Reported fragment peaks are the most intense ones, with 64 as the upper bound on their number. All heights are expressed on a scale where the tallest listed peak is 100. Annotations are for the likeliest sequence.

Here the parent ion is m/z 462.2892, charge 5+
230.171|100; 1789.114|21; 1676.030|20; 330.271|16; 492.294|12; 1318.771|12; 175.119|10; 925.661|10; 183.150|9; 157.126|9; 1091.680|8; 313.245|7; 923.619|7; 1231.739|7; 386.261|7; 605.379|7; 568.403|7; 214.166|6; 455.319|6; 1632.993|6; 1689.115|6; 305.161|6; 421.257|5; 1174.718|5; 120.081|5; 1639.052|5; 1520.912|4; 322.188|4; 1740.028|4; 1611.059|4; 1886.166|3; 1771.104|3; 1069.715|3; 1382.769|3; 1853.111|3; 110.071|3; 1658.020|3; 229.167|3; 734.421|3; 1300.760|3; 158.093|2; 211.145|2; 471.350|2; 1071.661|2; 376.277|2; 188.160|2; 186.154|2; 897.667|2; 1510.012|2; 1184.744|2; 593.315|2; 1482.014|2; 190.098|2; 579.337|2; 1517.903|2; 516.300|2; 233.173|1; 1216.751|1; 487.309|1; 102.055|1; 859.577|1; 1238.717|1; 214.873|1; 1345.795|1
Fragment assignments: {"175.119": "y1", "322.188": "y2", "421.257": "y3", "492.294": "y4", "605.379": "y5", "734.421": "y6", "1091.680": "y7", "1238.717": "y8", "1382.769": "y10", "1740.028": "y11", "1853.111": "y12", "455.319": "b2", "568.403": "b3", "925.661": "b4", "1069.715": "b6", "1216.751": "b7", "158.093": "y1-NH3", "305.161": "y2-NH3", "1174.718": "y8-CH4SO", "1231.739": "y9-CH4SO", "1318.771": "y10-CH4SO", "1676.030": "y11-CH4SO", "1789.114": "y12-CH4SO", "1886.166": "y13-CH4SO", "1510.012": "b8-CH4SO", "1639.052": "b9-CH4SO", "330.271": "a1", "897.667": "a4", "102.055": "immonium E", "120.081": "immonium F", "230.171": "intact tag"}
Proposed peptide: K[TMT6plex]PLK[TMT6plex]SGM[Oxidation]K[TMT6plex]ELAVFR (85%); [TMT6plex]-KPLK[TMT6plex]SGM[Oxidation]K[TMT6plex]ELAVFR (15%)
PTMs: a TMT 6/10/11-plex tag on K1, a TMT 6/10/11-plex tag on K4, oxidation on M7 and a TMT 6/10/11-plex tag on K8
Formula: C97[13C]12H186N23[15N]3O25S
Calculated mass: 2306.4117 Da
Intensity explained: 72%
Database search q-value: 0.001
Precursor neutral mass: 2306.410 Da

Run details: The biological material was derived from Homo sapiens. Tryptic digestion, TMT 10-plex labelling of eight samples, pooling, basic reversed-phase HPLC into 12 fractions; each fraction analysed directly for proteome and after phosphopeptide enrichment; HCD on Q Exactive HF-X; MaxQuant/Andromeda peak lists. Experimental condition: strain: iPSC line with NKX2-1 GFP and SFTPC tdTomato reporters; material: iPSC-derived alveolar epithelial type 2 cells; genotype: doxycycline-inducible KRAS G12D in AAVS1; extract: whole proteome; tmt mix: doxycycline vs vehicle. Peptides were generated by digestion with trypsin. Tandem mass spectra were obtained on Q Exactive HF-X. Multiply charged fragments may be listed at their singly charged m/z, since the data were charge-deconvoluted.